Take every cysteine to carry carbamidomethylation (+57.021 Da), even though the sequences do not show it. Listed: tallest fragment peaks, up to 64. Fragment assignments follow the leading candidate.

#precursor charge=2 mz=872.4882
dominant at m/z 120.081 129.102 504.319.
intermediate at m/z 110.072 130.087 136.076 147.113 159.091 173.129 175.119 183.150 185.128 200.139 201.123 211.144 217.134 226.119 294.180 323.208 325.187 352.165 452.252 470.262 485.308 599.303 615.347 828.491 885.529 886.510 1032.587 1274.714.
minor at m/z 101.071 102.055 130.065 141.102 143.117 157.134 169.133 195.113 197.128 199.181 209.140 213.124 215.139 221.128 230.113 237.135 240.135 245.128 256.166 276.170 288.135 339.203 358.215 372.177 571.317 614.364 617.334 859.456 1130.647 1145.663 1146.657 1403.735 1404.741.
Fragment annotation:
147.11 y1 +K
294.18 y2 +F
504.32 y4 +PL
828.49 y7 +PVQ
885.53 y8 +G
1032.59 y9 +F
1145.66 y10 +I
1274.71 y11 +E
1403.74 y12 +E
213.12 b2 +(fo)-IA
470.26 b4 +KE
599.30 b5 +E
859.46 b7 +IF
129.10 y1-18
130.09 y1-17
276.17 y2-18
615.35 y5-17
195.11 b2-18
323.21 b3-18
452.25 b4-18
185.13 a2
169.13 internal PV-28
183.15 internal PL-28
197.13 internal PV
200.14 internal AK
211.14 internal PL
226.12 internal QP
325.19 internal PVQ
339.20 internal QPL
358.22 internal PLF
372.18 internal EEI
101.07 immonium Q
102.06 immonium E
120.08 immonium F
1146.66 y10+i
1404.74 y12+i
Sequence: (fo)-IAKEEIFGPVQPLFK - 0.85
Formula: C84H130N18O22; Calculated monoisotopic mass: 1742.9607 Da; Intensity explained: 67%; Cleavages seen: 10 of 14; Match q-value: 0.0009; Neutral mass: 1742.962 Da; Order not fixed by the main ion series: I1-A2, P9-Q11, P12-L13

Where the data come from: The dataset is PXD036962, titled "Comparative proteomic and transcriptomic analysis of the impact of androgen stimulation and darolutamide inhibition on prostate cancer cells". Sample origin: Homo sapiens. Sample conditions: strain: VCaP; material: prostate cancer cell line. Digestion of the proteins employed trypsin. MS instrument: Q Exactive Plus | fragmentation: HCD.